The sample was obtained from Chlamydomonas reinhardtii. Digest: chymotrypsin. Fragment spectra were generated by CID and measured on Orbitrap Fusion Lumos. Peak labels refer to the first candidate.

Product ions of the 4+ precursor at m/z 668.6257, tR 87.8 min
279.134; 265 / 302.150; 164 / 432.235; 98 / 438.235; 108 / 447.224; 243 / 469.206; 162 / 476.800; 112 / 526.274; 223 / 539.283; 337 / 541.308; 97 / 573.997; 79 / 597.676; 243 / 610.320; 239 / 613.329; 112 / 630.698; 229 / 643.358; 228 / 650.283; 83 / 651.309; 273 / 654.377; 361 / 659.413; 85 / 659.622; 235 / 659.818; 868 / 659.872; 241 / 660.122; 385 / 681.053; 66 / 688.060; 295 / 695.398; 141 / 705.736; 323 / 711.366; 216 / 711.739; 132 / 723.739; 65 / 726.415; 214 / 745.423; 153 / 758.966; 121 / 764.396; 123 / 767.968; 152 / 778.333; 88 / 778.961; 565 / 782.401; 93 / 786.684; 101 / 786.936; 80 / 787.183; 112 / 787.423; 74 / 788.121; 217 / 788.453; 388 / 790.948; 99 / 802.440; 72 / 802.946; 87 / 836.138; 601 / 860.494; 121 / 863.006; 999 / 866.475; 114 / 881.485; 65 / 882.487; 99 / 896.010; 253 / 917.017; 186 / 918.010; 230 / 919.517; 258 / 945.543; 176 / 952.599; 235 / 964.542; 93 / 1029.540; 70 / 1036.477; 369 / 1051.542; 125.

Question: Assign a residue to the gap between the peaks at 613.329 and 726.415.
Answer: The difference is 113.086, which corresponds to leucine or isoleucine (L/I), residue mass 113.084.

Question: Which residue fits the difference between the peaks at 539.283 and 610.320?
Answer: Subtraction gives 71.037, which matches the residue mass of alanine (A) (71.037).

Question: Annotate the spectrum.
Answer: y4 438.24, y5 539.28, y6 610.32, y7 711.37, y8 782.40, y16³⁺ 541.31, b7 613.33, b8 726.42, b17²⁺ 860.49, b17³⁺ 574.00, b18²⁺ 896.01, b18³⁺ 597.68, b19²⁺ 945.54, b19³⁺ 630.70, b20³⁺ 654.38, b21³⁺ 688.06, b22³⁺ 711.74, b23³⁺ 745.42, b24³⁺ 788.12, b26³⁺ 836.14, y8-H2O 764.40, y14-H2O²⁺ 695.40, y17-H2O²⁺ 866.48, y19-H2O²⁺ 964.54, b16-NH3²⁺ 802.44, b24³⁺+i 788.45, b16-NH3²⁺+i 802.95

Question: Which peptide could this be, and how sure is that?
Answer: GGKELGALPVQDVISRVAVATATKGSF
Estimated confidence: near certain

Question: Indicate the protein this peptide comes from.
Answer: threonine--tRNA ligase (CHLRE_10g421600v5, A0A2K3D985), residues 597 to 623.

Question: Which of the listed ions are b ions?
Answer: b7, b8, b17, b18, b19, b20, b21, b22, b23, b24 and b26.